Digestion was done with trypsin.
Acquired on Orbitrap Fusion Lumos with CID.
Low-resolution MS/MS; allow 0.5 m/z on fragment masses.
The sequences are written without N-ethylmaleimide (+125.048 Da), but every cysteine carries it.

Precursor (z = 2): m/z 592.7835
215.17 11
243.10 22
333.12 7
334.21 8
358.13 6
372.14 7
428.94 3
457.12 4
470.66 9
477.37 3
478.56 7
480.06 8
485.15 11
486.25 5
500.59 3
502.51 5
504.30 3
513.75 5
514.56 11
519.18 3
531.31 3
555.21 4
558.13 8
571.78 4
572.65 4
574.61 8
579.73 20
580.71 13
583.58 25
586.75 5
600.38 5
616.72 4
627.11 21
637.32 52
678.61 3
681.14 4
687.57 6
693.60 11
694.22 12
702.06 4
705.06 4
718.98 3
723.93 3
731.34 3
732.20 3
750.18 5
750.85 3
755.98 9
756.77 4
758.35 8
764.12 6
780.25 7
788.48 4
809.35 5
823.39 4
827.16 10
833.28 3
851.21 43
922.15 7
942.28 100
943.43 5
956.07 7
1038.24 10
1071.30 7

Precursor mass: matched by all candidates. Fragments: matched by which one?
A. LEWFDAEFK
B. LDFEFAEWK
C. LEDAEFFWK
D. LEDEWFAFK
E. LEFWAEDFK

LEDAEFFWK, option C. Matched b and y ions stand at 6 for A, 6 for B, 13 for C, 6 for D and 4 for E.

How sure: high
Fragment matches:
243.10,b2
333.12,y2
358.13,b3
428.94,b4
480.06,y3
558.13,b5
583.58,parent-H2O++
627.11,y4
705.06,b6
755.98,y5
809.35,y6-H2O
827.16,y6
942.28,y7
943.43,y7 M+1
1038.24,b8
1071.30,y8